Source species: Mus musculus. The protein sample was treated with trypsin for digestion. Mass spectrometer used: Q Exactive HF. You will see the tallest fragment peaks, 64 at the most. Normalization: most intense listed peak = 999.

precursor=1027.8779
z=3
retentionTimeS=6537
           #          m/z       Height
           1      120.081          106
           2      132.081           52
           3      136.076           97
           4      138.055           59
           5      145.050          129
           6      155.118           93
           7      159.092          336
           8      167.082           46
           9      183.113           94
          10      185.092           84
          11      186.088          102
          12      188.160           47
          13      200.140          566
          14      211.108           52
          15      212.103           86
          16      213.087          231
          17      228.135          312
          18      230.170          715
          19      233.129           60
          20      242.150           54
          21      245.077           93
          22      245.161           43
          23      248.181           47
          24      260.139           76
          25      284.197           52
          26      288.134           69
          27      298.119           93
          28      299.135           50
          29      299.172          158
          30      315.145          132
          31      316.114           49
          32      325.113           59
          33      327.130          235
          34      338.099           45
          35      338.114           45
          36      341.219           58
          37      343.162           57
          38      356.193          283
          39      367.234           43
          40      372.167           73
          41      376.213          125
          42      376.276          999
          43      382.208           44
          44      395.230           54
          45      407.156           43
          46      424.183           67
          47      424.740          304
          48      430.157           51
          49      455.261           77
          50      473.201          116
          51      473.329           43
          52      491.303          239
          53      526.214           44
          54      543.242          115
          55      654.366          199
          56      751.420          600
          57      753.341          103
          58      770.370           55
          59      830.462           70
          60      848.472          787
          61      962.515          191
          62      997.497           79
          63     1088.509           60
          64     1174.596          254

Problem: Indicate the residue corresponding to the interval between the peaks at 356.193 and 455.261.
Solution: They sit 99.068 apart, and that matches valine (V) (residue mass 99.068).

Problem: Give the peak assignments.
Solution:
  136.08 imm(Y)
  159.09 imm(W)
  185.09 internal PD-28
  186.09 internal AN
  200.14 a2
  211.11 b2-17
  212.10 internal NP
  213.09 internal PD
  228.14 b2
  230.17 intact tag
  242.15 internal IQ
  245.08 internal DE
  260.14 internal TW-28
  284.20 internal GLI
  288.13 internal TW
  299.17 internal ANL
  315.15 internal WQ
  316.11 internal DEA
  327.13 internal PDN
  341.22 internal IQV
  343.16 internal QVD
  356.19 b3
  372.17 internal WQG
  376.21 y4^2
  376.28 y1
  424.18 internal PDNP
  424.74 y5^2
  430.16 internal DEAN
  455.26 b4
  473.20 internal PPYD
  491.30 y2
  654.37 y3
  751.42 y4
  753.34 b7-17
  770.37 b7
  830.46 y5-18
  848.47 y5
  962.52 y6
  997.50 b9
  1174.60 y8

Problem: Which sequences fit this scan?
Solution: NIQVDEANLLTWQGLIVPDNPPYDK[TMT6plex] [high]

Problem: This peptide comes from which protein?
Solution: Ubiquitin-conjugating enzyme E2 L3 (Ube2l3, P68037), residues 24 to 48.

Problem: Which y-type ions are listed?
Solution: y1, y2, y3, y4, y5, y6 and y8.

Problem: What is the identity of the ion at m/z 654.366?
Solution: Ion y3 is the peak at m/z 654.366: the last 3 residues (YDK), charge 1+.

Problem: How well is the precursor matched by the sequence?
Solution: Taking 1027.8747 as the calculated m/z, the error equals +3.2 ppm.